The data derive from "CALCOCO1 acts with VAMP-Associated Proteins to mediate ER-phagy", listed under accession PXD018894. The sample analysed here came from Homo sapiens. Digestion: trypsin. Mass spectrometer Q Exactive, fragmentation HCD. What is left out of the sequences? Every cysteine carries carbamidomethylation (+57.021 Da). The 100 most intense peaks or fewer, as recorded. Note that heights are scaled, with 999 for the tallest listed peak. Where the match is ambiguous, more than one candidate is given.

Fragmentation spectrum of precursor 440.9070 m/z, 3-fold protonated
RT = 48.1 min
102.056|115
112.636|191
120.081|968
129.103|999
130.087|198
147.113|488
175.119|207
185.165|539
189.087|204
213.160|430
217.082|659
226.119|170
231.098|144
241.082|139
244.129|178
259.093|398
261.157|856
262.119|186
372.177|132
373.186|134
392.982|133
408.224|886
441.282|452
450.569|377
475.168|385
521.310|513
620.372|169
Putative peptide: SEEELLVIFNK
Confidence: very high
Precursor mass error: +1.4 ppm
Explained intensity: 84%
Cleavages seen: 7 of 10
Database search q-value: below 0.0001
Protein's organism: Homo sapiens
Order not shown by the fragments: S1-E2
Labelled peaks: y1-H2O 129.103, immonium F 120.081, y3 408.224, y2 261.157, b2 217.082, LV-CO internal 185.165, y4 521.310, y1 147.113, LV internal 213.160, EE internal 259.093, b4 475.168, a2 189.087, y1-NH3 130.087, FN internal 262.119, y2-NH3 244.129, y5 620.372, EE-CO internal 231.098, EE-H2O internal 241.082, EEL internal 372.177, immonium E 102.056